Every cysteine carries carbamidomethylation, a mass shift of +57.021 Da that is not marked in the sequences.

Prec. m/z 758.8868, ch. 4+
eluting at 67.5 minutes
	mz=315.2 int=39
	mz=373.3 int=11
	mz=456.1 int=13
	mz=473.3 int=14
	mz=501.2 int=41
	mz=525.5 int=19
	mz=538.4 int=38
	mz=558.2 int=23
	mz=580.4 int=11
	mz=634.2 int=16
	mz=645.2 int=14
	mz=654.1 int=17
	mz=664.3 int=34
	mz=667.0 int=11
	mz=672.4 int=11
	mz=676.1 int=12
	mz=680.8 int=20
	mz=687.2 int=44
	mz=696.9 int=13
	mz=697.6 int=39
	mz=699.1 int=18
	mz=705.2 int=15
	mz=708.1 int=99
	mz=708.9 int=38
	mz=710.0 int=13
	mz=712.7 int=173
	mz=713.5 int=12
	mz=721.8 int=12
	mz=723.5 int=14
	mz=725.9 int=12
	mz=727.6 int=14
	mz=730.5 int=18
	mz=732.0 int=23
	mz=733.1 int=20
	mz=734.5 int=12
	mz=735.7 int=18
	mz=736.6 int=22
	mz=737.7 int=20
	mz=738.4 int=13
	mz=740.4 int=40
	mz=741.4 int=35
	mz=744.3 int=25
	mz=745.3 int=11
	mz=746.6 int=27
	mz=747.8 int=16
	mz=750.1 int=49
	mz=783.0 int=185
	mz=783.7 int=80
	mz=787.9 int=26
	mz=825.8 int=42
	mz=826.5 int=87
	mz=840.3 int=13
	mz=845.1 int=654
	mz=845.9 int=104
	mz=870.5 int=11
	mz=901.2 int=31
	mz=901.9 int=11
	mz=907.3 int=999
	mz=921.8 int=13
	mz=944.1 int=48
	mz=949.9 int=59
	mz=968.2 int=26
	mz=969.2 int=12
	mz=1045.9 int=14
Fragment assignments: y9²⁺ at 538.4, y15²⁺ at 845.1, b3 +DAQ at 315.2, b4 +W at 501.2, b5 +G at 558.2, b7 +EG at 744.3, y22³⁺ or b22³⁺ at 783.0, b7 isotope at 745.3
Peptide: DAQWGEGAEVSTLDGARVDYPKGWGLVR (prob. 0.99)
PTMs: none
Precursor error: +12.9 ppm
Matched intensity: 28%
Cleavages seen: 6 of 27
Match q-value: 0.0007
Observed mass: 3031.518 Da
Order not shown by the fragments: D1-Q3, E6-G7, A8-L13, D14-D19, Y20-R28

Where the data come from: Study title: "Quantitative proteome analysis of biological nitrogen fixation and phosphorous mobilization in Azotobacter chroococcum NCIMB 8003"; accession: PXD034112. Sample details: organism: Azotobacter chroococcum; strain: NCIMB 8003; material: cells. Enzymatic digestion was performed using trypsin. Note that the data were acquired on Orbitrap Fusion with CID fragmentation. Low-resolution MS/MS; allow 0.5 m/z on fragment masses.